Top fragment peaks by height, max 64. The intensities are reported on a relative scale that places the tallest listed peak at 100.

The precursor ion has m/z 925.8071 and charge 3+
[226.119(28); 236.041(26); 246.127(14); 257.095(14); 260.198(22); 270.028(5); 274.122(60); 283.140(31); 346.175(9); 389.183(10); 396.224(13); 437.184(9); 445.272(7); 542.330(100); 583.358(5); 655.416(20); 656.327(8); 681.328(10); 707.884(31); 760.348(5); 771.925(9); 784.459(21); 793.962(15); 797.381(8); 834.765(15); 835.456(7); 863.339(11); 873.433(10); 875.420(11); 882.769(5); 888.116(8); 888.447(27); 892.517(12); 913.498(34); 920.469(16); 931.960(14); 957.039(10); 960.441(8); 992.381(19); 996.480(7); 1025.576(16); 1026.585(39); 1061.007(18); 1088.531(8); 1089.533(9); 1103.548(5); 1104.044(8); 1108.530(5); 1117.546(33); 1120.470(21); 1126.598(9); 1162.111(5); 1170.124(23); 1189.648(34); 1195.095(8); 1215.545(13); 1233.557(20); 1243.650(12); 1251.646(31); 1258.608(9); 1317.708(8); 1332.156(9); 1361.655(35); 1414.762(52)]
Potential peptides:
1) LC[Carbamidomethyl]YSSDHEKLKPQYLEELPGQLK - 99%
Formula: C124H195N31O39S
Theoretical neutral mass: 2774.3949 Da
Error: +1.6 ppm
Backbone bonds with an ion: 19 of 22
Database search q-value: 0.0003
From protein: Glutathione S-transferase Mu 3 (GSTM3, P21266)
Protein positions: 118-140
Species: Homo sapiens
Neutral mass: 2774.399 Da
Peak assignments:
226.119 internal PQ
246.127 a(2)
260.198 y(2)
274.122 b(2)
283.140 internal PGQ
389.183 internal PQY
396.224 internal LPGQ
437.184 b(3)
445.272 y(4)
542.330 y(5)
655.416 y(6)
681.328 b(11)^2
707.884 y(12)^2
760.348 internal PQYLEE
771.925 y(13)^2
784.459 y(7)
834.765 y(21)^3
863.339 b(7)
875.420 b(14)^2
888.116 y(22)^3
892.517 y(15)^2
913.498 y(8)
931.960 b(15)^2
957.039 y(16)^2
992.381 b(8)
996.480 b(16)^2
1025.576 y(17)^2
1026.585 y(9)
1061.007 b(17)^2
1108.530 b(18)-H2O^2
1117.546 b(18)^2
1120.470 b(9)
1126.598 y(19)^2
1170.124 y(20)^2
1189.648 y(10)
1215.545 b(10)-H2O
1233.557 b(10)
1251.646 y(21)^2
1258.608 b(21)^2
1317.708 y(11)
1361.655 b(11)
1414.762 y(12)

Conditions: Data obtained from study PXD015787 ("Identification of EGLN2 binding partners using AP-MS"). Sample from Homo sapiens. Proteolysis was carried out with trypsin. Measured on Q Exactive (HCD).